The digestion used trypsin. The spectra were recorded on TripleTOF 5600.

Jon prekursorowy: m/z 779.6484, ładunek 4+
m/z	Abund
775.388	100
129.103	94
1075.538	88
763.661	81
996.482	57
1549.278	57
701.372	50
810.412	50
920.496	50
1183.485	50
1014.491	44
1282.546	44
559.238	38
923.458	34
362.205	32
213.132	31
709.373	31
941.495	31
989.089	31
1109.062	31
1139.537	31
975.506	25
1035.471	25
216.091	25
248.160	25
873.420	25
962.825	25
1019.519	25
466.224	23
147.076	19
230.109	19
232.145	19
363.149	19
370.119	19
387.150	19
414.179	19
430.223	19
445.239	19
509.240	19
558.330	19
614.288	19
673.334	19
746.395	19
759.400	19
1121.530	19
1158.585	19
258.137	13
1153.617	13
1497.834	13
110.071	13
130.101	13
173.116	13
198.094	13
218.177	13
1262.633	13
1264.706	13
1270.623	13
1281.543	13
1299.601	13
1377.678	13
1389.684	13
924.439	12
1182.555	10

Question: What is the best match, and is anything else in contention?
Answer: {"KTAEQELVDASERVGLLHSQNTSLM[Oxidation]NTK": "99%"}

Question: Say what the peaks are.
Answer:
ion	m/z
Imm-H	110.07
y1-H2O	129.10
y2	248.16
y3	362.21
int EQE	387.15
b4	430.22
y4-CH4SO	445.24
y4	509.24
y19+++	701.37
prec-NH3++++	775.39
y7	810.41
b17++	920.50
y8	924.44
y26+++	962.83
y27+++	996.48
b9	1014.49
y9-NH3	1035.47
y10-CH4SO	1075.54
y20++	1109.06
y10-H2O	1121.53
y10	1139.54
y21++	1158.59
y23-H2O++	1270.62
b25++	1377.68
y12	1389.68

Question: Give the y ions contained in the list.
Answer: y2, y3, y4, y7, y8, y10, y12, y19, y20, y21, y26 and y27.

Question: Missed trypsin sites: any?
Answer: Number missed: 2, directly after K1 and R13.

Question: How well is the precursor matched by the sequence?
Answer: Taking 779.6477 as the calculated m/z, the error equals +0.9 ppm.